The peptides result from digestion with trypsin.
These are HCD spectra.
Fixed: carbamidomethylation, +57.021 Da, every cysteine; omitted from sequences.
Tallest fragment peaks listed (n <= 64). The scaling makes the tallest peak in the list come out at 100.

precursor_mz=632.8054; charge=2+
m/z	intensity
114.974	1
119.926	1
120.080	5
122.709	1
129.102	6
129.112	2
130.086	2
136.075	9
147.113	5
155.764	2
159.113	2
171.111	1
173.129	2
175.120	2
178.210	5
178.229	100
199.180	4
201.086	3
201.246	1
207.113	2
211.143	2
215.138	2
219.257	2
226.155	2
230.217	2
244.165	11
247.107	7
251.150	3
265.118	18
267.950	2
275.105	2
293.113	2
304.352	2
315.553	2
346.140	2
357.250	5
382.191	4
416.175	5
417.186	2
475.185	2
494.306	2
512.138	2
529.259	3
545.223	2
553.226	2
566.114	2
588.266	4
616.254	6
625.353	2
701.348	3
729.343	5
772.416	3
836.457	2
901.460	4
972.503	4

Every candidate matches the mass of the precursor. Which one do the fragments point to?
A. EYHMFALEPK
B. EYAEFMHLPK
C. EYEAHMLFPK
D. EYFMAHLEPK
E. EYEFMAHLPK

Select B (EYAEFMHLPK). For the b and y ions, the match counts are 4 for A, 9 for B, 5 for C, 4 for D and 6 for E.

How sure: very strong
Interpreted peaks:
* 265.118 = a2
* 244.165 = y2
* 136.075 = Y immonium
* 129.102 = y1-H2O
* 147.113 = y1
* 120.080 = F immonium
* 357.250 = y3
* 416.175 = int FMH
* 382.191 = int MHL
* 972.503 = y8
* 901.460 = y7
* 772.416 = y6
* 529.259 = int FMHL
* 293.113 = b2
* 226.155 = y2-H2O
* 130.086 = y1-NH3
* 275.105 = b2-H2O
* 494.306 = y4
* 346.140 = b3-H2O
* 475.185 = b4-H2O
* 625.353 = y5